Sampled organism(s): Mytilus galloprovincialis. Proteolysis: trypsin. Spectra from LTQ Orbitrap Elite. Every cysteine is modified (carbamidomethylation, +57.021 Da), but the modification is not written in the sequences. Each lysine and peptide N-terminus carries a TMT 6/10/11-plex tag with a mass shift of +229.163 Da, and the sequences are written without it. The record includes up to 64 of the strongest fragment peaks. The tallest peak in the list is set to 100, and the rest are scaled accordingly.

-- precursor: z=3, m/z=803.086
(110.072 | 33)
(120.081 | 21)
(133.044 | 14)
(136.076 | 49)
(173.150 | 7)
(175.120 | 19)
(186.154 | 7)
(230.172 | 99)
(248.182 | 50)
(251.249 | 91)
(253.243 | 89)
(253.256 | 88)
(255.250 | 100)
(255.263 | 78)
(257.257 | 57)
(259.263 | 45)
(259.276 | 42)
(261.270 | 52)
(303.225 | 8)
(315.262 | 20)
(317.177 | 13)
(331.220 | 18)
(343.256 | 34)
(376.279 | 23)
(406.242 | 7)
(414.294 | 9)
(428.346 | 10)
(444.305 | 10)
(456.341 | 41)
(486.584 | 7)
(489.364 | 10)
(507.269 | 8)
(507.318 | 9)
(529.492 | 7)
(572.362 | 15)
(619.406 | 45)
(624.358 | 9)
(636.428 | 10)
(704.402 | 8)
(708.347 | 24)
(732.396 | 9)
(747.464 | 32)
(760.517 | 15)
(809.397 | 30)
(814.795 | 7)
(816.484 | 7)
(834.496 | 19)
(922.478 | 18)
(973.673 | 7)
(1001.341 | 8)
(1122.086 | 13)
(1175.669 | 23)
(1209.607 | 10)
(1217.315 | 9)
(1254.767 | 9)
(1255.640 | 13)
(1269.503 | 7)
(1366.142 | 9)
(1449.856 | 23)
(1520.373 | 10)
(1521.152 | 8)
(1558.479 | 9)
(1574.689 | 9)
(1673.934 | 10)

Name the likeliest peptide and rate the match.
ILYQSCGTGYLLTSNQGFR
Chance of being right: 99%

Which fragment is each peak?
120.08 immonium F; 133.04 immonium C(cam); 136.08 immonium Y; 175.12 y1; 230.17 cleaved tag; 315.26 a1; 343.26 b1; 428.35 a2; 456.34 b2; 507.27 y4; 619.41 b3; 708.35 y6; 747.46 b4; 809.40 y7; 816.48 b5-H2O; 834.50 b5; 922.48 y8; 1255.64 y11